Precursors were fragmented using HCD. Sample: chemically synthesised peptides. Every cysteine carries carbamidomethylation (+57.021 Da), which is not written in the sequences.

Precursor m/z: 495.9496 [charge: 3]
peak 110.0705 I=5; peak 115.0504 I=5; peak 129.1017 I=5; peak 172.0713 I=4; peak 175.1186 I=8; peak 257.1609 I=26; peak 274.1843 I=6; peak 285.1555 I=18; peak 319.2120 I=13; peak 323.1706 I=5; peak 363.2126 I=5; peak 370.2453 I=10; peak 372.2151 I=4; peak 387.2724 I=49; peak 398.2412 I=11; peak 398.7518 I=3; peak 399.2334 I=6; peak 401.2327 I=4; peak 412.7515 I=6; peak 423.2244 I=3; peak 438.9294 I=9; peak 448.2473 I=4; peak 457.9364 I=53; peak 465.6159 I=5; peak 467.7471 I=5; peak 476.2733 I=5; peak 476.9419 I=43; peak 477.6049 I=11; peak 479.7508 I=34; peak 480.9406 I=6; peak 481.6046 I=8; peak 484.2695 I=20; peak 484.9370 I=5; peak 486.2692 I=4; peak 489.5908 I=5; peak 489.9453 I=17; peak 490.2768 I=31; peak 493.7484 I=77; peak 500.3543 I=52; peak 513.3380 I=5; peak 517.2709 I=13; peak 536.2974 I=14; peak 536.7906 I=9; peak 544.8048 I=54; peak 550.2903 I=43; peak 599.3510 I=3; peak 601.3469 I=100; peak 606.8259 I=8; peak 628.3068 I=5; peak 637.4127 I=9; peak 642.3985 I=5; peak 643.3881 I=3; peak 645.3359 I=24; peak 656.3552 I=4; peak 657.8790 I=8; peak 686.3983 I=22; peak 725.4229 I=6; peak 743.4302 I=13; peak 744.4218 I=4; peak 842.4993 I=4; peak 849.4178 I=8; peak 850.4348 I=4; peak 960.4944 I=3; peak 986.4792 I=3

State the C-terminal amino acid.
R (arginine).

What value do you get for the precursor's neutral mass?
1484.827 Da. Working: subtract the proton mass 1.00728 from the m/z, then multiply by 3.

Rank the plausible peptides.
- GGGLLKYCHLLVR | 0.99

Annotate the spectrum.
175.1186 → y1 +R
274.1843 → y2 +V
387.2724 → y3 +L
500.3543 → y4 +L
637.4127 → y5 +H
319.2120 → y5^2
399.2334 → y6^2 +C
960.4944 → y7 +Y
544.8048 → y8^2 +K
601.3469 → y9^2 +L
657.8790 → y10^2 +L
438.9294 → y10^3
686.3983 → y11^2 +G
457.9364 → y11^3
476.9419 → y12^3 +G
115.0504 → b2 +GG
172.0713 → b3 +G
285.1555 → b4 +L
398.2412 → b5 +L
849.4178 → b8 +KYC
986.4792 → b9 +H
493.7484 → b9^2
550.2903 → b10^2 +L
606.8259 → b11^2 +L
656.3552 → b12^2 +V
257.1609 → y2-NH3
370.2453 → y3-NH3
536.2974 → y8-NH3^2
489.9453 → precursor-H2O^3
490.2768 → precursor-NH3^3
110.0705 → imm H